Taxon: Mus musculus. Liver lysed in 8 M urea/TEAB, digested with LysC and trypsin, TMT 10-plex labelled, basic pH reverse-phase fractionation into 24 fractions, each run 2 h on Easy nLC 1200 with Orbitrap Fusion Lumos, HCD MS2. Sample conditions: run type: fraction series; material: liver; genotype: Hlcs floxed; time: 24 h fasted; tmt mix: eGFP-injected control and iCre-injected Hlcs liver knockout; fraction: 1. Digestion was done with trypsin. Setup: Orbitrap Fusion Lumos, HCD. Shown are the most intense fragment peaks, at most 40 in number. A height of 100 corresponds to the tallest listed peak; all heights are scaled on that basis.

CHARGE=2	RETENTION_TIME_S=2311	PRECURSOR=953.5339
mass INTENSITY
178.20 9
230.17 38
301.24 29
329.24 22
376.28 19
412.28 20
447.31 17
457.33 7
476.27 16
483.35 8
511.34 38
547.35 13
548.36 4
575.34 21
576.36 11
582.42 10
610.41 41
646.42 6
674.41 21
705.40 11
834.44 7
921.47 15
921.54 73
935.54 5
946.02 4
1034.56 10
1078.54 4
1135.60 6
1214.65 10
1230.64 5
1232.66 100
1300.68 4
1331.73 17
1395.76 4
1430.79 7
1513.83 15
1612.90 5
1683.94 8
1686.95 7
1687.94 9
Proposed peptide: (tmt)-VM(ox)VVPTLSEEEAK(tmt), 0.99
Mods: a TMT 6/10/11-plex tag on the N-terminus, oxidation on M2 and a TMT 6/10/11-plex tag on K13
Molecular formula: C78[13C]8H146N16[15N]2O27S
Monoisotopic mass: 1905.0535 Da
Explained intensity: 87%
Backbone bonds with an ion: 12 of 12
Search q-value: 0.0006
Observed mass: 1905.053 Da
Peptide ends: one end was not made by the enzyme
Peak identities:
ion	m/z
y9	1232.66
p-64(2+)	921.54
b4-64	610.41
whole tag	230.17
b3-64	511.34
a1	301.24
b1	329.24
b4	674.41
b3	575.34
b2-64	412.28
y1	376.28
y10	1331.73
y2	447.31
b2	476.27
y12-64	1513.83
y6	921.47
a3	547.35
y3	576.36
y4	705.40
y9-18	1214.65
y7	1034.56
y5	834.44
y11	1430.79
a4	646.42
y8	1135.60
b11-64	1395.76